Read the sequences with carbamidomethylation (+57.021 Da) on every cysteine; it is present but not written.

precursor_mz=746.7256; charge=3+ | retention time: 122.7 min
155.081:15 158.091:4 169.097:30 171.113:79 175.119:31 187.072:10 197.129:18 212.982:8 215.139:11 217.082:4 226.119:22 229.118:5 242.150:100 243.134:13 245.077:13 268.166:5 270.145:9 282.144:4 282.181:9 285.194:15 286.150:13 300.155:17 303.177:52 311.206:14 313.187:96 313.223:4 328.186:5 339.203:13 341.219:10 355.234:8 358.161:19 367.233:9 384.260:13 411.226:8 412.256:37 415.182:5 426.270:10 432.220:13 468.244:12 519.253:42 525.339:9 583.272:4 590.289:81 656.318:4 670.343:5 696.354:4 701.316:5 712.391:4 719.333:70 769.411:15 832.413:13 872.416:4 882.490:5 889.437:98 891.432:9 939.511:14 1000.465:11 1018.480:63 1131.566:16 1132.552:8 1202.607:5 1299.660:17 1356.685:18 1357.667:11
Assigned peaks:
m/z 175.119: y1 +R
m/z 303.177: y2 +Q
m/z 432.220: y3 +E
m/z 519.253: y4 +S
m/z 590.289: y5 +A
m/z 719.333: y6 +E
m/z 832.413: y7 +L
m/z 889.437: y8 +G
m/z 1018.480: y9 +E
m/z 1131.566: y10 +I
m/z 1202.607: y11 +A
m/z 1299.660: y12 +P
m/z 1356.685: y13 +G
m/z 171.113: b2 +AV
m/z 242.150: b3 +A
m/z 313.187: b4 +A
m/z 412.256: b5 +V
m/z 525.339: b6 +I
m/z 769.411: b8 +DE
m/z 882.490: b9 +L
m/z 939.511: b10 +G
m/z 158.091: y1-NH3
m/z 286.150: y2-NH3
m/z 701.316: y6-H2O
m/z 872.416: y8-NH3
m/z 1000.465: y9-H2O
m/z 285.194: a4
m/z 384.260: a5
m/z 155.081: internal-GP
m/z 169.097: internal-PA
m/z 187.072: internal-EG
m/z 215.139: internal-EL-CO
m/z 217.082: internal-SE
m/z 226.119: internal-GPA
m/z 229.118: internal-ID
m/z 243.134: internal-EL
m/z 245.077: internal-DE
m/z 268.166: internal-LGP
m/z 282.144: internal-ELG-H2O
m/z 282.181: internal-PAI
m/z 300.155: internal-ELG
m/z 328.186: internal-VID
m/z 339.203: internal-LGPA
m/z 341.219: internal-VAAV
m/z 355.234: internal-AAVI
m/z 358.161: internal-IDE
m/z 411.226: internal-PAIE
m/z 415.182: internal-DELG
m/z 468.244: internal-PAIEG
Shortlist: {"AVAAVIDELGPAIEGLEASEQR": "near certain, 99%"}
Mods: none; Theoretical neutral mass: 2237.1539 Da; Error: +0.5 ppm; Backbone bonds with an ion: 19 of 21; Neutral mass: 2237.155 Da; Residues whose order the peaks leave open: A1-V2, D7-E8

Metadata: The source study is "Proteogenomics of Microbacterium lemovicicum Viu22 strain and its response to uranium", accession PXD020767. The sample material stems from Microbacterium sp. LEw-1055. Sample details: strain: Viu22. The peptides come from proteins digested with trypsin. The data come from Q Exactive HF.